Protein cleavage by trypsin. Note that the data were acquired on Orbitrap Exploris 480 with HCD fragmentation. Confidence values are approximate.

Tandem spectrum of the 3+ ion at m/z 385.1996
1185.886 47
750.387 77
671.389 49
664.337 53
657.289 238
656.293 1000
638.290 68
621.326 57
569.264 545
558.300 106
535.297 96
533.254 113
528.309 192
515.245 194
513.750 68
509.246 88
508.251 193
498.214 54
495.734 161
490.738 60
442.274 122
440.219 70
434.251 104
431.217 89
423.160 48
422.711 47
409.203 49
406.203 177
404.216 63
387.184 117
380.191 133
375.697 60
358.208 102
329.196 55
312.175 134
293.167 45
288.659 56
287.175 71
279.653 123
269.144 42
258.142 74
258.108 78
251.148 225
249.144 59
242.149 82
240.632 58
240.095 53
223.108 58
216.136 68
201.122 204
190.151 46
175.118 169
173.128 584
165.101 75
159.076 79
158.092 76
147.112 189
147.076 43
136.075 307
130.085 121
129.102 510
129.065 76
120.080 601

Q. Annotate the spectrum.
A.
147.112,y1
404.216,y3
533.254,y4
251.148,b2
380.191,b3
508.251,b4
621.326,b5
750.387,b6
375.697,b6^2+
129.102,y1-18
130.085,y1-17
258.142,y2-18
387.184,y3-17
515.245,y4-18
495.734,b8-17^2+

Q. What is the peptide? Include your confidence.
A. LHEQLEQEK
Reliability: high

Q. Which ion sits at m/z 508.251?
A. Peak at m/z 508.251, assigned b4: the first 4 residues (LHEQ), charge 1+.

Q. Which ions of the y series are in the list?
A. y1, y3 and y4.